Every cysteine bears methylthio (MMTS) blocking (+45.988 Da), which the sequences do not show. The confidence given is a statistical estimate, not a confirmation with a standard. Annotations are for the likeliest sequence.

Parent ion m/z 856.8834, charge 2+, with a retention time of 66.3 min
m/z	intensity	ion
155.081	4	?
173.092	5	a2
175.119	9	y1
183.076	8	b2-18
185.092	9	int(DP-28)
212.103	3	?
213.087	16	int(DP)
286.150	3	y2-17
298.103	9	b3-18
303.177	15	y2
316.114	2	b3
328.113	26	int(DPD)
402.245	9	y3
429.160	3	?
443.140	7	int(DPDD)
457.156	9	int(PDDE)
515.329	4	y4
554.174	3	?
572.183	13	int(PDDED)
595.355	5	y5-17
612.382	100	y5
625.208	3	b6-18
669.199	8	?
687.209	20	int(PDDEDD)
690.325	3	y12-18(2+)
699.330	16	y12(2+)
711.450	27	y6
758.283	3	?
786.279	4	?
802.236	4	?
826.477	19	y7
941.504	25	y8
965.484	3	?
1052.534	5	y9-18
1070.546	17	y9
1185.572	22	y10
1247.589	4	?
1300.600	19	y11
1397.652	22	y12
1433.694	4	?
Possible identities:
1. EADPDDEDDVPLVQR (99%)
Mods: none; Chemical formula: C70H109N19O31; Cleavages seen: 12 of 14; Protein match: DNA topoisomerase I (AXG93_1247s1150, A0A176WPS1); Residues: 142-156; Observed mass: 1711.752 Da; Residues whose order the peaks leave open: E1-D3

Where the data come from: The sample material stems from Marchantia polymorpha. Enzymatic digestion was performed using trypsin. Instrument used: Orbitrap Exploris 480. Fragmentation used: HCD.